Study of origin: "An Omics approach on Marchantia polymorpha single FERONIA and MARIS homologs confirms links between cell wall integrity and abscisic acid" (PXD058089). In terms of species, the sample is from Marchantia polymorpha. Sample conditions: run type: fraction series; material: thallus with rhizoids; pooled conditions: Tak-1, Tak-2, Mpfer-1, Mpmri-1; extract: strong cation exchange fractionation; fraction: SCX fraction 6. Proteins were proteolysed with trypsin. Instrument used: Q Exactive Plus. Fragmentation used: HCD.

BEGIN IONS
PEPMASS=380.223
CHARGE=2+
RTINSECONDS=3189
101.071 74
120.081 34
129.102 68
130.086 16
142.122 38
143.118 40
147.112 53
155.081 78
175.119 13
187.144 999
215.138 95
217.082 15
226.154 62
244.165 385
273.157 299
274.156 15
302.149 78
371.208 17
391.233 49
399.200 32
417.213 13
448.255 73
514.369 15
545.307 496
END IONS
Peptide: TIPGFPK - 99%
Modified residues: none; Formula: C37H58N8O9; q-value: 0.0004; Protein match: adenine phosphoribosyltransferase (AXG93_2446s1210, A0A176W6W9); Residues: 21-27; Organism: Marchantia polymorpha; Precursor neutral mass: 758.431 Da
Interpreted peaks: 147.112 -> y1 | 244.165 -> y2 | 391.233 -> y3 | 448.255 -> y4 | 545.307 -> y5 | 273.157 -> y5++ | 215.138 -> b2 | 129.102 -> y1-H2O | 130.086 -> y1-NH3 | 226.154 -> y2-H2O | 187.144 -> a2 | 155.081 -> int PG | 302.149 -> int PGF | 399.200 -> int PGFP | 120.081 -> immonium F